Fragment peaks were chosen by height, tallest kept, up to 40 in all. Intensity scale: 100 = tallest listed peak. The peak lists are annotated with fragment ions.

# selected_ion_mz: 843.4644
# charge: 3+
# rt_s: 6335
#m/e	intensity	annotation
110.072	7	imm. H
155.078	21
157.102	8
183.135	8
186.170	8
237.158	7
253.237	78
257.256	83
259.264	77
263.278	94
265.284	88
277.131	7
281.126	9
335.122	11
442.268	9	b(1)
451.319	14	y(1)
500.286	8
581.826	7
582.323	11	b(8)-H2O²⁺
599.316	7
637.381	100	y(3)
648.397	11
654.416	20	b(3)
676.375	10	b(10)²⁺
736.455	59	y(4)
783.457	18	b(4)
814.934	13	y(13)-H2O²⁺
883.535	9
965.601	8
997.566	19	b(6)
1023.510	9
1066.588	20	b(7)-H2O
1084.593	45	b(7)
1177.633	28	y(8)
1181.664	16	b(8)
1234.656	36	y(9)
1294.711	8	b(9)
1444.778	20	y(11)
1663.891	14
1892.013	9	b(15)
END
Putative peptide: [TMTpro]-HLVEVDSPIGPDTQVGEK[TMTpro]
Probability: 99%
PTMs: a TMTpro tag on the N-terminus and a TMTpro tag on K18
Formula: C99[13C]14H184N24[15N]4O36
Error: -2.6 ppm
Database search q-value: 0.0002
Measured neutral mass: 2527.371 Da
Stretches of unproven order: L2-V3, V5-D6, P11-Q14, G16-E17

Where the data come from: This sample is of Cricetulus griseus origin. Conditions of this sample: run type: fraction series; strain: CHO-K1 GS; material: cells; extract: tryptic peptides, high pH reversed-phase fraction; fraction: fraction 2. Enzyme used for proteolysis: trypsin. Mass spectrometer used: timsTOF Pro.